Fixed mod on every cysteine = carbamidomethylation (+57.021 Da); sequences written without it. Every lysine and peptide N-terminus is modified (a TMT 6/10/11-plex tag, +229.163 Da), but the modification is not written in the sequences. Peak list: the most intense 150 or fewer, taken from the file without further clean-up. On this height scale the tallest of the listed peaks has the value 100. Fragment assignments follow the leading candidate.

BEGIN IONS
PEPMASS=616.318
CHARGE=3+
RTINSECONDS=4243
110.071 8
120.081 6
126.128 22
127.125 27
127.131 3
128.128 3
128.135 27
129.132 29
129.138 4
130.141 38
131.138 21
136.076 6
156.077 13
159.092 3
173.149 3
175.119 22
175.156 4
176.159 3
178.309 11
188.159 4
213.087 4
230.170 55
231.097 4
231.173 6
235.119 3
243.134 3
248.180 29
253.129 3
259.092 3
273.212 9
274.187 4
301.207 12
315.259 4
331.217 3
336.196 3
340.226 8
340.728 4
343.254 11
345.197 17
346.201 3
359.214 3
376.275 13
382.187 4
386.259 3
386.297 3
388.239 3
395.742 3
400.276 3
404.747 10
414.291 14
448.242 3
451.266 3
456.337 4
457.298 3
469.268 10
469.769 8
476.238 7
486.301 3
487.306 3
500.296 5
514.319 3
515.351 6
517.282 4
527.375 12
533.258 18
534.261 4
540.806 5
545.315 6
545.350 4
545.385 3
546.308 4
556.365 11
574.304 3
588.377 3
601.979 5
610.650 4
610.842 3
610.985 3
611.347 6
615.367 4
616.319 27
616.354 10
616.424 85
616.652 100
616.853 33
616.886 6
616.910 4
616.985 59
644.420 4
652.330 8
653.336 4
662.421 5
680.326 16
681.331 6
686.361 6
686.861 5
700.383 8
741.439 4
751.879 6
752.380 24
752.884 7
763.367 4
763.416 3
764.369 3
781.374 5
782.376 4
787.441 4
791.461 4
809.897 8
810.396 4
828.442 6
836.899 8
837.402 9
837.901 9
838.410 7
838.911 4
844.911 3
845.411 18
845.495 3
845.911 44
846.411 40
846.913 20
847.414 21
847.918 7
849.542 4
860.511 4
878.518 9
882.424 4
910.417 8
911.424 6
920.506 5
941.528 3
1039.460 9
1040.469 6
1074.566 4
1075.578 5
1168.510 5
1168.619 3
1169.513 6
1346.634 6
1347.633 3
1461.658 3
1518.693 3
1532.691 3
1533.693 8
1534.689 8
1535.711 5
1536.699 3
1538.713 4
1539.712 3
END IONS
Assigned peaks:
175.119  y1 +R
340.226  y3++ +FK
404.747  y4++ +E
469.268  y5++ +E
686.361  y9++
751.879  y10++ +M
345.197  b1 +D
476.238  b2 +M
533.258  b3 +G
680.326  b4 +F
781.374  b5 +T
910.417  b6 +E
1039.460  b7 +E
1168.510  b8 +E
515.351  y2-NH3
662.421  y3-NH3
791.461  y4-NH3
395.742  y4-H2O++
920.506  y5-NH3
763.367  b5-H2O
448.242  a2
652.330  a4
882.424  a6
616.319  prec+++
763.416  int(EEFK)
120.081  immonium F
230.170  intact tag
126.128  reporter ion
127.125  reporter ion
127.131  reporter ion
128.128  reporter ion
128.135  reporter ion
129.132  reporter ion
129.138  reporter ion
130.141  reporter ion
131.138  reporter ion
231.173  intact tag isotope
340.728  y3++ isotope
346.201  b1 isotope
469.769  y5++ isotope
534.261  b3 isotope
653.336  a4 isotope
681.331  b4 isotope
686.861  y9++ isotope
764.369  b5-H2O isotope
782.376  b5 isotope
911.424  b6 isotope
1040.469  b7 isotope
1169.513  b8 isotope
Assignment: DMGFTEEEFKR, probability 0.99
Mods: only the fixed ones | Chemical formula: C76[13C]8H129N17[15N]2O25S | Calculated mass: 1845.9337 Da | Backbone bonds with an ion: 9 of 10 | Protein: Adenosine deaminase (Ada, P03958) | Protein positions: 314-324 | Species: Mus musculus

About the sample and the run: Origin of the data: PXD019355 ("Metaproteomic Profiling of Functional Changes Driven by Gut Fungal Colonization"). This sample is of Mus musculus origin. Gnotobiotic mice were colonized with a bacterial consortium, a fungal consortium, both, or kept germ-free to study how gut fungi change the host proteome. Jejunal tissue was analysed with TMT 6-plex labelling, with several samples mixed in each run. Recorded for this sample: material: jejunal tissue. Protein digestion was performed with trypsin. Instrument = Orbitrap Fusion Lumos; fragmentation = HCD.